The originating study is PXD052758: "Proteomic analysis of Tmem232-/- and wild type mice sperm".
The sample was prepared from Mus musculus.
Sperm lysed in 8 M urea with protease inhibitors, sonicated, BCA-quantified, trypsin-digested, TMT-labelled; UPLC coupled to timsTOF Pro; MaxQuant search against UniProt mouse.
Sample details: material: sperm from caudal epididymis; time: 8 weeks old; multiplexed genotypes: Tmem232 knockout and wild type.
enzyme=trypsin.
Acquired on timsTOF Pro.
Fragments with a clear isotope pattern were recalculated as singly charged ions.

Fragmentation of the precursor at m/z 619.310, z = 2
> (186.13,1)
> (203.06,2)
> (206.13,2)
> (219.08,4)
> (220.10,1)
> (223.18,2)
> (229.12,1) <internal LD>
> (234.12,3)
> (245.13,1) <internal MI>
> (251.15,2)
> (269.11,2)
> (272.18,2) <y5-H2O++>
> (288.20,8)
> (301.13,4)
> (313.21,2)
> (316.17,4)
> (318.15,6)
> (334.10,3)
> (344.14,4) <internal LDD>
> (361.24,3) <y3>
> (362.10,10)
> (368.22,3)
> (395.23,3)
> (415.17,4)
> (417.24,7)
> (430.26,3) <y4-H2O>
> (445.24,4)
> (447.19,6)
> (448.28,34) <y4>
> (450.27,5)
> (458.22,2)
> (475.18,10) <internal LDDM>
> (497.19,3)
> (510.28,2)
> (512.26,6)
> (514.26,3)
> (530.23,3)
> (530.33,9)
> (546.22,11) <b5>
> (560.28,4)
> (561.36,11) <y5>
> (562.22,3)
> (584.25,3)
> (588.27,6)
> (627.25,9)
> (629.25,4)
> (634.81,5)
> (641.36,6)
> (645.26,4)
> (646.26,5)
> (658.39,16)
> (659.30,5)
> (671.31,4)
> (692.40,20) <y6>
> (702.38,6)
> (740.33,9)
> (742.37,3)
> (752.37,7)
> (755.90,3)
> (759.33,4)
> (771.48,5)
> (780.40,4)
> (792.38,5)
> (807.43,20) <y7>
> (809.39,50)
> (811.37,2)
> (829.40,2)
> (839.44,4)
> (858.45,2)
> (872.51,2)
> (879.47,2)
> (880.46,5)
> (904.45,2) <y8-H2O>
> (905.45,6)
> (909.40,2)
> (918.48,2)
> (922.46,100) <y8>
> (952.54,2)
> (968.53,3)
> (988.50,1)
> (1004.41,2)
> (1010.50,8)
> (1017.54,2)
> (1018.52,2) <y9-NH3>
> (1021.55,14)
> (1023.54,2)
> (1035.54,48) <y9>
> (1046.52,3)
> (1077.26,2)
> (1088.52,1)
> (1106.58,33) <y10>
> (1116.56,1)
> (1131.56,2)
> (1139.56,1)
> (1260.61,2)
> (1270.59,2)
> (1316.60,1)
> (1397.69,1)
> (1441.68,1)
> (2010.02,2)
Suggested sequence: MALDDMISTLK
Confidence: 0.99
Modifications: none
Formula: C52H92N12O18S2
Calculated monoisotopic mass: 1236.6094 Da
Taxon: Mus musculus
Residues the ladder does not order: T9-K11